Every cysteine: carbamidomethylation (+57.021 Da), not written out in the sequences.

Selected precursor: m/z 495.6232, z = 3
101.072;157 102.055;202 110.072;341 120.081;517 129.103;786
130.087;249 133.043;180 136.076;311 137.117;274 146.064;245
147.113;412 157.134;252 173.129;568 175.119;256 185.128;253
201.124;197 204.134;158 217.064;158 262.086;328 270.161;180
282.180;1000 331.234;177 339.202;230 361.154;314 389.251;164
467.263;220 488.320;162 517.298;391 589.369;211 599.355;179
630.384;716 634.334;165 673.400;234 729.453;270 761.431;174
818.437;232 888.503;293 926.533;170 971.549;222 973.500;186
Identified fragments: [(185.128, "y1"), (467.263, "y4"), (888.503, "y8"), (201.124, "b2"), (173.129, "a2"), (101.072, "immonium Q")]
Peptide candidates:
- SIPSLVDGLK(+8.01)PGQR(+10.01) - 0.40

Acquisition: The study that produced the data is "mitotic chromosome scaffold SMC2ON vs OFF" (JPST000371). Sample: Gallus gallus. Recorded for this sample: material: mitotic chromosome scaffold; silac mix: SMC2 on versus SMC2 off. The digesting enzyme was trypsin. The spectra were recorded on LTQ Orbitrap Velos.